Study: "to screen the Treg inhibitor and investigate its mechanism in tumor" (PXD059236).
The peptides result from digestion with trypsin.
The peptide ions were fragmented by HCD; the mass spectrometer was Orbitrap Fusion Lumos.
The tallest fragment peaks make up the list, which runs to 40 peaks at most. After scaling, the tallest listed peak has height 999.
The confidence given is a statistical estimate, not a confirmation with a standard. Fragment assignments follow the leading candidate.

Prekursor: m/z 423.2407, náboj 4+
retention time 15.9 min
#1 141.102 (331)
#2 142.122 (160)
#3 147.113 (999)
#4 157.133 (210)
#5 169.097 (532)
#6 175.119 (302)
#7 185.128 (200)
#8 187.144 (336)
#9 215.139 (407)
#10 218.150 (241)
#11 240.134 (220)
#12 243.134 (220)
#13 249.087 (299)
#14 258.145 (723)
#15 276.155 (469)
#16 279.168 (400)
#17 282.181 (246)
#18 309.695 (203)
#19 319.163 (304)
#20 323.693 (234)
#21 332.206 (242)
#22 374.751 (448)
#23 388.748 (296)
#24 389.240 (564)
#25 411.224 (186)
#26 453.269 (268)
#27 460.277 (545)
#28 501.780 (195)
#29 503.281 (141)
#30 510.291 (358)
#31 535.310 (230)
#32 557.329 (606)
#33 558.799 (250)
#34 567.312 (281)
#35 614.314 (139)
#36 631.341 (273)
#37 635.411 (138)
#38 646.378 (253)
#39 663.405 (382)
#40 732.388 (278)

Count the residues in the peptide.
A total of 15 residues.

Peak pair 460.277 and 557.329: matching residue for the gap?
With a residue mass of 97.053, proline (P) matches the gap of 97.052.

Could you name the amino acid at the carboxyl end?
K, lysine.

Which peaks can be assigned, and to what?
y(1): 147.11
y(2): 276.16
y(3): 389.24
y(4): 460.28
y(5): 557.33
y(5)++: 279.17
b(6): 663.41
b(6)++: 332.21
b(7)++: 388.75
b(8)++: 453.27
b(9)++: 510.29
b(10)++: 567.31
y(2)-H2O: 258.15
b(6)-NH3: 646.38
b(6)-NH3++: 323.69
b(9)-NH3++: 501.78
b(10)-NH3++: 558.80
a(6): 635.41
internal PA-CO: 141.10
internal AI-CO: 157.13
internal PA: 169.10
internal AI: 185.13
internal LE-CO: 215.14
internal LE: 243.13
internal PAL: 282.18
internal PALE: 411.22

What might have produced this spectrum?
KAIRGHLENNPALEK
Estimated confidence: 99%

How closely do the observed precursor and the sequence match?
The error is +0.9 ppm, given a calculated m/z of 423.2403.

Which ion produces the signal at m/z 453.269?
Assignment for m/z 453.269: b(8)++, i.e. the first 8 residues (KAIRGHLE), charge 2+.